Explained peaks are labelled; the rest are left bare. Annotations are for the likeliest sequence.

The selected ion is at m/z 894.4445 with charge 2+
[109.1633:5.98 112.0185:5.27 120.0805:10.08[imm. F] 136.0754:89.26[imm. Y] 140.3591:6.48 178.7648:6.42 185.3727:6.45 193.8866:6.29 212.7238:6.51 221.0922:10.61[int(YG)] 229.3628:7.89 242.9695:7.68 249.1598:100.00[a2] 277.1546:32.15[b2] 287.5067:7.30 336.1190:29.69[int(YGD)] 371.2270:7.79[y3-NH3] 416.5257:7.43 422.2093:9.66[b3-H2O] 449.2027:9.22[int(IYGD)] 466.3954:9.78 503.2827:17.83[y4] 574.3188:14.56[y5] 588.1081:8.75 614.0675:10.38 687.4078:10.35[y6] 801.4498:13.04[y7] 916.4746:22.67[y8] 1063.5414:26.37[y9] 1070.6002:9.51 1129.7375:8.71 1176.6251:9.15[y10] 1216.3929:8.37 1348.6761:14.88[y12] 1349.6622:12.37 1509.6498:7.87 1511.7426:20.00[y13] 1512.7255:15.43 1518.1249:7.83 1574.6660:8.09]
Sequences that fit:
#1 YIYGDLFDNLADQLK - confident, 99%
PTMs: none | Formula: C83H122N18O26 | Mass error: -1.9 ppm | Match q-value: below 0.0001 | Stretches of unproven order: Y1-I2, G4-D5, D12-K15

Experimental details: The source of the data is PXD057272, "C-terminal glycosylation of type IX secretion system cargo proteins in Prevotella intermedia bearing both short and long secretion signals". The sample was sourced from Prevotella intermedia ATCC 25611 = DSM 20706. Sample details: strain: ATCC 25611; medium: brain-heart infusion and tryptic soy broth with hemin, vitamin K and cysteine; time: 24 h growth. Cleavage enzyme: trypsin. Spectrometer: Orbitrap Fusion Lumos.